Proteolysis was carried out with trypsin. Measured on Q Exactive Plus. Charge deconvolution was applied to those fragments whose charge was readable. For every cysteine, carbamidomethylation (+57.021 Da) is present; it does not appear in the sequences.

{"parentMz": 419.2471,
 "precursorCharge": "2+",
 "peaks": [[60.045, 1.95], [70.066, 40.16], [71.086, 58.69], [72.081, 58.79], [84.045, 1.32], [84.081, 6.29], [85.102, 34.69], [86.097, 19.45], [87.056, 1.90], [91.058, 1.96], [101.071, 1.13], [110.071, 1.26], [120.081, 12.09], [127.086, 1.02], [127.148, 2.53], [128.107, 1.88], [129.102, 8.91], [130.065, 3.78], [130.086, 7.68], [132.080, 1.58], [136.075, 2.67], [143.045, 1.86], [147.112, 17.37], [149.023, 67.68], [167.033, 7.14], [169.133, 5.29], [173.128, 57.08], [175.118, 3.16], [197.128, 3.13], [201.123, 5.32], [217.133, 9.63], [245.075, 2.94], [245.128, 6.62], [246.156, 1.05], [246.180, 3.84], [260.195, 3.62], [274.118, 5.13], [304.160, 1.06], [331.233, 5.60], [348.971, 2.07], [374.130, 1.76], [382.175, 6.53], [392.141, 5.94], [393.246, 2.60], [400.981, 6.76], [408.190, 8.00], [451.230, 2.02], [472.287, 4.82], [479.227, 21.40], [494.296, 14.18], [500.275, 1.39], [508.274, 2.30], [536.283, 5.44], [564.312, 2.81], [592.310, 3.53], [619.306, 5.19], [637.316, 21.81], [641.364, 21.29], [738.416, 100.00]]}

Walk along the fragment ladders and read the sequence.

Neutral precursor mass: 836.480 Da, from m/z 419.2471 at charge 2+.

The y ions, taken from the C-terminus, build up from water plus a proton (19.018):
y1 147.112: +128.094 = K
y2 260.195: +113.083 = L/I
y3 331.233: +71.038 = A
y4 494.296: +163.063 = Y
y5 641.364: +147.068 = F
y6 738.416: +97.052 = P
Mass difference, last y ion to MH+: 99.07 = V

Spectrum assigned to VPFYAIK (calc. 836.480 Da). The ladders do not distinguish L from I.

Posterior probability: 0.99
Interpreted peaks: 147.112 (y(1)), 260.195 (y(2)), 331.233 (y(3)), 494.296 (y(4)), 641.364 (y(5)), 738.416 (y(6)), 197.128 (b(2)), 129.102 (y(1)-H2O), 130.086 (y(1)-NH3), 169.133 (a(2)), 217.133 (int(PF-CO)), 245.128 (int(PF)), 382.175 (int(FYA)), 408.190 (int(PFY)), 479.227 (int(PFYA)), 592.310 (int(PFYAI)), 70.066 (Imm-P), 72.081 (Imm-V), 84.081 (Imm-K-NH3), 86.097 (Imm-L/I), 120.081 (Imm-F), 136.075 (Imm-Y)